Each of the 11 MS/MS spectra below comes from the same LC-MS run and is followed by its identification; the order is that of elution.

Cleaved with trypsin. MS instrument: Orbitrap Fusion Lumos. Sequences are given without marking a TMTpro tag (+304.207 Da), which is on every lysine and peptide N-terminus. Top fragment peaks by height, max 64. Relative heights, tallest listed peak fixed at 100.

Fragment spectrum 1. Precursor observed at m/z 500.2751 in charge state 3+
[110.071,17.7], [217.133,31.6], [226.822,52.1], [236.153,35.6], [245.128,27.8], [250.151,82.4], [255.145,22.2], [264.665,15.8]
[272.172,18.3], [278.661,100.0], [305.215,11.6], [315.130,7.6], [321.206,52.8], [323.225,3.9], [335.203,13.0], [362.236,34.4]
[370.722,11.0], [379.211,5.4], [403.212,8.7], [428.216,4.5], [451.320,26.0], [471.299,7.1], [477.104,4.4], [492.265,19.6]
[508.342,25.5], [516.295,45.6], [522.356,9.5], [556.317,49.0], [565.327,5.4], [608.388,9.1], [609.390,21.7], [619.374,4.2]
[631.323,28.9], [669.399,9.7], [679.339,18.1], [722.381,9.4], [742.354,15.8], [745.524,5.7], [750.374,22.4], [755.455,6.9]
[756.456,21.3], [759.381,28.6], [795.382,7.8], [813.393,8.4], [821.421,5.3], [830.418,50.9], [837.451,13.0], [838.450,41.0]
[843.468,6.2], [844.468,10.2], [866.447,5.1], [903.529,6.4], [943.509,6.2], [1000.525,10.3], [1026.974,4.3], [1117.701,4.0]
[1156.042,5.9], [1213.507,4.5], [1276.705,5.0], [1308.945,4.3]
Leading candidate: GHGIAQDLMPR (secure)
Interpreted peaks:
110.071	imm H
250.151	b2++
255.145	y2-NH3
272.172	y2
278.661	b3++
305.215	whole tag
315.130	internal-AQD
335.203	b4++
362.236	b1
370.722	b5++
379.211	internal-HGIA
403.212	y3
428.216	internal-IAQD
471.299	a2
492.265	b7++
516.295	y4
556.317	b3
631.323	y5
669.399	b4
742.354	y6-NH3
759.381	y6
813.393	y7-NH3
830.418	y7
943.509	y8
1000.525	y9

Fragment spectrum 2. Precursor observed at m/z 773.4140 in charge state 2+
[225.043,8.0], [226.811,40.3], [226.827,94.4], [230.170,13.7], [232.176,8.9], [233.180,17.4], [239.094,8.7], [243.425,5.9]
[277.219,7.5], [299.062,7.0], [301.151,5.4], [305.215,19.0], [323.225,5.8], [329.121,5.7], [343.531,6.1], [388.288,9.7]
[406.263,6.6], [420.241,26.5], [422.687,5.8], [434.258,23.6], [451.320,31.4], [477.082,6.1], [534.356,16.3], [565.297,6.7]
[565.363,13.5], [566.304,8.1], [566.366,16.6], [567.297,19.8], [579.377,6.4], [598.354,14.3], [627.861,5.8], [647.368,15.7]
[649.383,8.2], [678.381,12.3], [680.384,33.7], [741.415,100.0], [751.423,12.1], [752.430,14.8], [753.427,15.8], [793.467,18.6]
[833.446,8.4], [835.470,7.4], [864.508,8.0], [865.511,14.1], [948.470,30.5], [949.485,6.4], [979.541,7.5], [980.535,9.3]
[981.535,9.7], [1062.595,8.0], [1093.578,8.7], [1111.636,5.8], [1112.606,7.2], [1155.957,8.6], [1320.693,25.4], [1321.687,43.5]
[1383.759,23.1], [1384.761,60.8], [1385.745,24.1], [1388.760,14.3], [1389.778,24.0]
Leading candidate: DINWDM(ox)K (probable)
Interpreted peaks:
305.215	whole tag
420.241	b1
451.320	y1
534.356	y2-CH4SO
598.354	y2
647.368	b3
649.383	y3-CH4SO
741.415	precursor-CH4SO++
833.446	b4
948.470	b5
1062.595	y6-CH4SO

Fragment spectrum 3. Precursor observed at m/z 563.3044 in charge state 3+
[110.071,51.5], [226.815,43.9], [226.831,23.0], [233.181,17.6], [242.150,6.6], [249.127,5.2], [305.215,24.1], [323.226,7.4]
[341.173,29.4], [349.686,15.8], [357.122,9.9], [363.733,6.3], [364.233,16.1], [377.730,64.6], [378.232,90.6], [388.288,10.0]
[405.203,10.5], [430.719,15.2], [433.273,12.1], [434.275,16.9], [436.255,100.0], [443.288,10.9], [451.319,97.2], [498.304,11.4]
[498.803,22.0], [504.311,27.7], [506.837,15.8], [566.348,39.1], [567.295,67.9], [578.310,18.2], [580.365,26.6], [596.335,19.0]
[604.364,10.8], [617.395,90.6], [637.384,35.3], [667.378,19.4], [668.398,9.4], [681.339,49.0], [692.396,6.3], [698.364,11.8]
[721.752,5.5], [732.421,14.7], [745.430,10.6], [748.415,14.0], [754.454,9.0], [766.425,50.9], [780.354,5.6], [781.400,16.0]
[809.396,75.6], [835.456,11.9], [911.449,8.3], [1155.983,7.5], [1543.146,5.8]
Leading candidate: MMNQIEADK (secure)
Interpreted peaks:
305.215	whole tag
436.255	b1
451.319	y1
566.348	y2
567.295	b2
637.384	y3
681.339	b3
748.415	y4-H2O
766.425	y4
781.400	a4
809.396	b4

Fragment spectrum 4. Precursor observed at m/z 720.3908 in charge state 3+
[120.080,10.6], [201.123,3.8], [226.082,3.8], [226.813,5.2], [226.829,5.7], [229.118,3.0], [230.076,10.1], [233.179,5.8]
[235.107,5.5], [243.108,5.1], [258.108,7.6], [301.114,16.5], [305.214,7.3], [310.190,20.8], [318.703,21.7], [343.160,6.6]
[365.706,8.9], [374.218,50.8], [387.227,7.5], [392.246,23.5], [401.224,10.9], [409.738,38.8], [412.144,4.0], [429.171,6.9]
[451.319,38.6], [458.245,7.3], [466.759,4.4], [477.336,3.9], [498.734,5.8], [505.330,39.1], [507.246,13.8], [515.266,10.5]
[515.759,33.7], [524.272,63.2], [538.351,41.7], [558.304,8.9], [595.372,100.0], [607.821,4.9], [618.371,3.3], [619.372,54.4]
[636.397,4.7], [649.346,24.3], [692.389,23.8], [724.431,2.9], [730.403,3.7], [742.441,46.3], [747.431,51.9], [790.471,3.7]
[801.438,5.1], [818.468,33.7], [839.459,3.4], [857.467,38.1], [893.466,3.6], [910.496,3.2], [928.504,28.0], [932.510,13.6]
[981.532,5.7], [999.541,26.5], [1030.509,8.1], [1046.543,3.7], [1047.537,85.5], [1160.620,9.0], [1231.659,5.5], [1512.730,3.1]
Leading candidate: SLNQANDIAADFGSK (secure)
Interpreted peaks:
120.080	imm F
201.123	internal-DI-CO
229.118	internal-DI
230.076	internal-ND
243.108	internal-NQ
258.108	internal-AAD
301.114	internal-AND
305.214	whole tag
343.160	internal-NDI
392.246	b1
429.171	internal-QAND
451.319	y1
477.336	a2
505.330	b2
538.351	y2
595.372	y3
619.372	b3
724.431	y4-H2O
730.403	b4-NH3
742.441	y4
747.431	b4
790.471	a5
801.438	b5-NH3
818.468	b5
839.459	y5-H2O
857.467	y5
910.496	y6-H2O
928.504	y6
932.510	b6
981.532	y7-H2O
999.541	y7
1030.509	b7-NH3
1047.537	b7
1160.620	b8
1231.659	b9

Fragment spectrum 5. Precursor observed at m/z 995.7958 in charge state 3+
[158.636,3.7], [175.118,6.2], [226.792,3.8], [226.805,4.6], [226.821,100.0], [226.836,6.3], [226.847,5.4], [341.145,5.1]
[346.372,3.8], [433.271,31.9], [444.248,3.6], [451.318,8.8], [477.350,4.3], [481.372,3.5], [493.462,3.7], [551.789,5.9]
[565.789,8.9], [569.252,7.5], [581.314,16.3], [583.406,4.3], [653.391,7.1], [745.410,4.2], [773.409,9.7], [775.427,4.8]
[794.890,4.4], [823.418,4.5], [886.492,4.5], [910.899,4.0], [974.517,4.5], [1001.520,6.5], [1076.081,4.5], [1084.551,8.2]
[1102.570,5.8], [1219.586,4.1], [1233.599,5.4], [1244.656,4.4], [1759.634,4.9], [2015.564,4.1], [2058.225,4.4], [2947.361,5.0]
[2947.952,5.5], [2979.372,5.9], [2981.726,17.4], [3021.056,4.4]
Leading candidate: QPQDIDTMFTFSM(ox)EGNNQPTAHR (probable)
Interpreted peaks:
175.118	y1
341.145	internal-PQD
433.271	b1
569.252	internal-PQDID
581.314	y5
745.410	a4
773.409	b4
823.418	y7
886.492	b5
1001.520	b6
1084.551	b7-H2O
1102.570	b7
1233.599	b8

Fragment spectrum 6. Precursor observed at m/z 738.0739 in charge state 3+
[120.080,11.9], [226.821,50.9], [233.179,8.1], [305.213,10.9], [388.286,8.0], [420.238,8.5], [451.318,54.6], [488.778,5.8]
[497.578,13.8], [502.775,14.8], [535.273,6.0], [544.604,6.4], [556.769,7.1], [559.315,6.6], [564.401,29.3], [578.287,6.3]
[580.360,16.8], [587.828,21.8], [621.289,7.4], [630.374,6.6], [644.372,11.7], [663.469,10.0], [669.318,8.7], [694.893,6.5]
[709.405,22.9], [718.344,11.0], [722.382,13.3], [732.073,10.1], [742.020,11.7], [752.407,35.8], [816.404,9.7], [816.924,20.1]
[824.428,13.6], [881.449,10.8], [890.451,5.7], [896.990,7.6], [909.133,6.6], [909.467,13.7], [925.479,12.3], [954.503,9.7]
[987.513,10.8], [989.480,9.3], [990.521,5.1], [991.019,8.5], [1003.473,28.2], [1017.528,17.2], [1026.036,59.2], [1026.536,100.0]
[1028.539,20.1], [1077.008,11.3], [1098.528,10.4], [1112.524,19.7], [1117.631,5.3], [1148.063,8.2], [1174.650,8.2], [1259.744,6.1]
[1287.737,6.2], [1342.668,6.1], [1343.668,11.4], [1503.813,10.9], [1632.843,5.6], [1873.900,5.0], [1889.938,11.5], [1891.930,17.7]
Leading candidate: DRWLELGLTDEEK (secure)
Interpreted peaks:
305.213	whole tag
420.238	b1
451.318	y1
502.775	b5++
559.315	b6++
580.360	y2
587.828	b7++
644.372	b8++
694.893	b9++
709.405	y3
732.073	precursor-H2O+++
752.407	b10++
816.924	b11++
824.428	y4
881.449	b12++
896.990	y12++
925.479	y5
987.513	b5-NH3
1117.631	b6
1174.650	b7
1259.744	a8
1287.737	b8
1503.813	b10
1632.843	b11

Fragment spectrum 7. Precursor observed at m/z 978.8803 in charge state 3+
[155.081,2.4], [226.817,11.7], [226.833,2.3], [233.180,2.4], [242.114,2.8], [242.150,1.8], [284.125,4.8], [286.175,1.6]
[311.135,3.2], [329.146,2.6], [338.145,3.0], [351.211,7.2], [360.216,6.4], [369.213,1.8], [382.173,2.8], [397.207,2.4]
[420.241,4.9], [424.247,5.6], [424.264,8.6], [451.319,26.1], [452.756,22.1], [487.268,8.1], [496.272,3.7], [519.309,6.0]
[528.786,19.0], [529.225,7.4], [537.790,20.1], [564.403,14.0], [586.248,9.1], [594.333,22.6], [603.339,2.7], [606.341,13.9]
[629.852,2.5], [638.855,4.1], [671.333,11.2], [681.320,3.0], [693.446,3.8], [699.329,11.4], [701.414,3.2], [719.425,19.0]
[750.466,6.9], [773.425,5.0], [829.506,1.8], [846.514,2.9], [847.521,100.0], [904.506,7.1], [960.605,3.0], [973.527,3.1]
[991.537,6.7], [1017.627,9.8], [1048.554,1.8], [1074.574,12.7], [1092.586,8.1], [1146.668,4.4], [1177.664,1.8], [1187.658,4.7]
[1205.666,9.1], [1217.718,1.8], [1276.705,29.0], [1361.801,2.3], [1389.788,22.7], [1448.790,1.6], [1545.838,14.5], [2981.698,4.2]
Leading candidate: DVSLQGSTLALPGSSAEGLPGEIK (secure)
Interpreted peaks:
155.081	internal-PG
242.114	internal-PGS
242.150	internal-LQ
284.125	internal-PGE
286.175	internal-TLA
329.146	internal-PGSS
397.207	internal-EGLP
420.241	b1
424.264	y5++
451.319	y1
519.309	b2
529.225	internal-PGSSAE
564.403	y2
606.341	b3
693.446	y3
701.414	b4-H2O
719.425	b4
750.466	y4
773.425	y13++
829.506	y5-H2O
847.521	y5
904.506	b6
960.605	y6
973.527	b7-H2O
991.537	b7
1017.627	y7
1074.574	b8-H2O
1092.586	b8
1146.668	y8
1187.658	b9-H2O
1205.666	b9
1276.705	b10
1361.801	a11
1389.788	b11
1448.790	y12
1545.838	y13

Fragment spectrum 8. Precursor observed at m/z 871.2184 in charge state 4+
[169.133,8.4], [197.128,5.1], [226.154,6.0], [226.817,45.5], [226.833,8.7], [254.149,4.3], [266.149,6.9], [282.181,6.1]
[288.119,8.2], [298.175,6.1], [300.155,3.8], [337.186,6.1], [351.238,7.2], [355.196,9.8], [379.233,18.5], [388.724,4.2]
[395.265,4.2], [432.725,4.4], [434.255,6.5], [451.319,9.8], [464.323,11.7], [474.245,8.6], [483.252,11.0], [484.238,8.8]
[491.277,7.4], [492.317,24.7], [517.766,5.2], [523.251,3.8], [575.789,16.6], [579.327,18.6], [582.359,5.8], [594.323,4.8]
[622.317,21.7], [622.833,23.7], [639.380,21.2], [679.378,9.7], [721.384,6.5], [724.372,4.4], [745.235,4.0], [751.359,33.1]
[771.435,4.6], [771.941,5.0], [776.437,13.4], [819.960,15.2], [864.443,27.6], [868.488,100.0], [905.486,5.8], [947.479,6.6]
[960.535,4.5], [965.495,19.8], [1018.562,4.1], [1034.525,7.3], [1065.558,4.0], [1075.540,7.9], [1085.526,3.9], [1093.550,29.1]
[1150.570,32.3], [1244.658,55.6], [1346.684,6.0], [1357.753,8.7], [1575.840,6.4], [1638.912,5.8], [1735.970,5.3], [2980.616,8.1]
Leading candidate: EGMELTQGPVTGELPPALLPIEEHGMK (secure)
Interpreted peaks:
169.133	internal-PV-CO
197.128	internal-PV
254.149	internal-GPV
266.149	internal-PPA
282.181	internal-PAL
288.119	internal-TGE
298.175	internal-PVT
300.155	internal-GEL
355.196	internal-GPVT
379.233	internal-LPPA
388.724	y4++
395.265	internal-PALL
434.255	b1
451.319	y1
484.238	internal-PVTGE
491.277	b2
492.317	internal-PPALL
517.766	y6++
579.327	y13+++
582.359	y2
594.323	a3
622.317	b3
622.833	y8++
639.380	y3
679.378	y9++
751.359	b4
771.435	y11++
771.941	y11++ isotope
776.437	y4
819.960	y12++
864.443	b5
868.488	y13++
905.486	y5
947.479	b6-H2O
965.495	b6
1034.525	y6
1065.558	a7
1075.540	b7-H2O
1093.550	b7
1150.570	b8
1244.658	y8
1346.684	b10
1357.753	y9
1638.912	y12
1735.970	y13

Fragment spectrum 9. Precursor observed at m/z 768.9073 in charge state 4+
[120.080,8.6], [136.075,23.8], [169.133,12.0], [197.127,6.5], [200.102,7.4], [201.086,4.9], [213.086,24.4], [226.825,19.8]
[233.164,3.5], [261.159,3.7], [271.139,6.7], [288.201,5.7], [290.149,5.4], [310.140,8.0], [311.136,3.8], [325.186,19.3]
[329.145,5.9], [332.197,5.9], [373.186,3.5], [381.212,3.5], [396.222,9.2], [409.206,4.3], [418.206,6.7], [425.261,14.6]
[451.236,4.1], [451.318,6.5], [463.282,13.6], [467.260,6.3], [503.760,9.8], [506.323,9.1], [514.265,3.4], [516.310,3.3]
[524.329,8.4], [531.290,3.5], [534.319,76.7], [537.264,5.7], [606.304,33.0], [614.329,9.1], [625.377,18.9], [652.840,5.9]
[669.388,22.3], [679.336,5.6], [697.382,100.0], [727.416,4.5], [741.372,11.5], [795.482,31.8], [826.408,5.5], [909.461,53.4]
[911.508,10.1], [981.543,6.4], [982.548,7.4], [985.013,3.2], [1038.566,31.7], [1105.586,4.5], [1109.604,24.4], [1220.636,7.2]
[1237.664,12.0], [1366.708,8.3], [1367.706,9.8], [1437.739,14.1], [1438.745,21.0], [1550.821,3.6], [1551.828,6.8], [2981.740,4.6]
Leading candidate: GTAYPDPVQAAFIAEQAGADGITVHLR (secure)
Interpreted peaks:
120.080	imm F
136.075	imm Y
169.133	internal-PV-CO
197.127	internal-PV
200.102	internal-QA
201.086	internal-AE
213.086	internal-PD
233.164	internal-FI-CO
261.159	internal-FI
271.139	internal-QAA
288.201	y2
290.149	internal-AAF
310.140	internal-PDP
311.136	internal-AEQ-H2O
325.186	internal-PVQ
329.145	internal-AEQ
332.197	internal-AFI
396.222	internal-PVQA
409.206	internal-PDPV
418.206	internal-QAAF
425.261	y3
463.282	b2
467.260	internal-PVQAA
506.323	a3
516.310	b3-H2O
524.329	y4
534.319	b3
537.264	internal-PDPVQ
614.329	internal-PVQAAF
625.377	y5
669.388	a4
697.382	b4
795.482	y7
909.461	b6
981.543	y9
982.548	y9 isotope
1038.566	y10
1105.586	b8
1109.604	y11
1220.636	y12-NH3
1237.664	y12
1366.708	y13
1367.706	y13 isotope
1437.739	y14
1438.745	y14 isotope
1550.821	y15

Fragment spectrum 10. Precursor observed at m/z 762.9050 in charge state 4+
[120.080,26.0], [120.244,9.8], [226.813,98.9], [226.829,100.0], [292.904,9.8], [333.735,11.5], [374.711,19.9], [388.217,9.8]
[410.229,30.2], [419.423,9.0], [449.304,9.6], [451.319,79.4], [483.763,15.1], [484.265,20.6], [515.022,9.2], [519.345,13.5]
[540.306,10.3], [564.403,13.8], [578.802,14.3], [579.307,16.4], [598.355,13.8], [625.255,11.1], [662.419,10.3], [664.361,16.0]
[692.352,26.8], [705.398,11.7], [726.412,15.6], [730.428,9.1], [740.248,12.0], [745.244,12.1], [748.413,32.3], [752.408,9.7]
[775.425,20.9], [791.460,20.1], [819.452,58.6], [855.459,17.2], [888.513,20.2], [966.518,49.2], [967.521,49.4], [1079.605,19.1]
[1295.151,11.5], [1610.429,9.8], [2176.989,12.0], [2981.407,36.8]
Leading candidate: TLNDAFIILDESQNTTIEQM(ox)K (probable)
Interpreted peaks:
120.080	imm F
451.319	y1
519.345	b2
598.355	y2
662.419	y3-CH4SO
726.412	y3
748.413	b4
791.460	a5
819.452	b5
855.459	y4
966.518	b6
967.521	b6 isotope
1079.605	b7

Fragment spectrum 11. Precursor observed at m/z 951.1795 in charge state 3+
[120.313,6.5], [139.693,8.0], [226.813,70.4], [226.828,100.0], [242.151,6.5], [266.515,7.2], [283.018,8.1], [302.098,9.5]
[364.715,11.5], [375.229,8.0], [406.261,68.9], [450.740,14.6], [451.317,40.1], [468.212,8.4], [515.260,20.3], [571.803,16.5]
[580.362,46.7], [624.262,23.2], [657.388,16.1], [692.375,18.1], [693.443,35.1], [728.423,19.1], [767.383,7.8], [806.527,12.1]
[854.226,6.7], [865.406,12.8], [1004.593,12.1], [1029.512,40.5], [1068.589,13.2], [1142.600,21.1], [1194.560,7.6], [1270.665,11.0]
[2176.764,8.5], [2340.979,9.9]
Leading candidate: TPPGAGDEIQLTDAIDM(ox)LIEK (secure)
Interpreted peaks:
242.151	internal-IQ
302.098	internal-GDE
406.261	b1
451.317	y1
580.362	y2
657.388	b4
693.443	y3
728.423	b5
806.527	y4
1004.593	y6-CH4SO
1029.512	b8
1068.589	y6
1142.600	b9
1270.665	b10